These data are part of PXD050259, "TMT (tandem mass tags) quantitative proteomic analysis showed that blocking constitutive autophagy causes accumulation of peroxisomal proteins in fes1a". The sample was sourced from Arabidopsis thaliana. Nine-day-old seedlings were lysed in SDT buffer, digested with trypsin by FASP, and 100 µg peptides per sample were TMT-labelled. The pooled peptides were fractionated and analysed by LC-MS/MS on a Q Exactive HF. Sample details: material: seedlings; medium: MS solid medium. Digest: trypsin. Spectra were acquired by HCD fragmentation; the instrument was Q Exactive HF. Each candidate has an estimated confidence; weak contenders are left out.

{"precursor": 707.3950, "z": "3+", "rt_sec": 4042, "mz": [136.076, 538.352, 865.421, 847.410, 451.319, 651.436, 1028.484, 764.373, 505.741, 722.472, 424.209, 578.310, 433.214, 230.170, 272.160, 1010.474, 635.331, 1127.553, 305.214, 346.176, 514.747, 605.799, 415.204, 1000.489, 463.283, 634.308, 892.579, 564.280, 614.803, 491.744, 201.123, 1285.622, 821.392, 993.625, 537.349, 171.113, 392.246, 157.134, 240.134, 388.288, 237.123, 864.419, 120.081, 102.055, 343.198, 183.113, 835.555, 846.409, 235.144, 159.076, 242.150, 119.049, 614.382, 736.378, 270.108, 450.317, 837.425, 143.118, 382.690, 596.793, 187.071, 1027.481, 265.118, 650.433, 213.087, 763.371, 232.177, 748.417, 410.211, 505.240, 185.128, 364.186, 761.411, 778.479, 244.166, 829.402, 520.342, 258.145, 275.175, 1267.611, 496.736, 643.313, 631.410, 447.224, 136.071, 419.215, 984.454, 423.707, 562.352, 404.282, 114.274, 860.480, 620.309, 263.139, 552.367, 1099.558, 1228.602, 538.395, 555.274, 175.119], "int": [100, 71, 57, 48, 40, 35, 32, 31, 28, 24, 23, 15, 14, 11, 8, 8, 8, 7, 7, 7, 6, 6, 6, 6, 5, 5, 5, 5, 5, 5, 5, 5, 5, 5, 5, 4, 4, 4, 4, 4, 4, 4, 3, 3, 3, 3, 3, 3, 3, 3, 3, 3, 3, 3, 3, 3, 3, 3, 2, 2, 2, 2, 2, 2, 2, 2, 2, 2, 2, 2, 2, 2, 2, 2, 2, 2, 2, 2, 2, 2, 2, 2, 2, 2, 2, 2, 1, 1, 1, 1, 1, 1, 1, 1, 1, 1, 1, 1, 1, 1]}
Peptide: [TMTpro]-SADGETYVTGLAISK[TMTpro], 0.99
Formula: C81[13C]14H156N18[15N]4O31 | Calculated monoisotopic mass: 2119.1658 Da | Error: -1.2 ppm | Share of listed intensity explained: 74% | Backbone bonds with an ion: 14 of 14 | Neutral mass: 2119.163 Da | Stretches of unproven order: none
Fragment annotation:
* 136.076 = Imm-Y
* 538.352 = y2
* 865.421 = b6
* 847.410 = b6-H2O
* 451.319 = y1
* 651.436 = y3
* 1028.484 = b7
* 764.373 = b5
* 722.472 = y4
* 578.310 = b3
* 272.160 = internal TGL
* 1010.474 = b7-H2O
* 635.331 = b4
* 1127.553 = b8
* 305.214 = intact tag
* 346.176 = internal TYV-H2O
* 1000.489 = a7
* 463.283 = b2
* 892.579 = y6
* 201.123 = internal VT
* 1285.622 = b10
* 993.625 = y7
* 171.113 = internal GL
* 392.246 = b1
* 157.134 = internal LA-CO
* 240.134 = internal VTG-H2O
* 237.123 = internal TY-CO
* 102.055 = Imm-E
* 343.198 = internal TGLA
* 183.113 = internal VT-H2O
* 835.555 = y5
* 235.144 = internal YV-CO
* 159.076 = internal TG
* 242.150 = internal GLA
* 736.378 = a5
* 837.425 = a6
* 143.118 = internal GL-CO
* 187.071 = internal AD
* 265.118 = internal TY
* 185.128 = internal LA
* 364.186 = internal TYV
* 520.342 = y2-H2O
* 258.145 = internal VTG
* 1267.611 = b10-H2O
* 263.139 = internal YV
* 1099.558 = a8
* 1228.602 = b9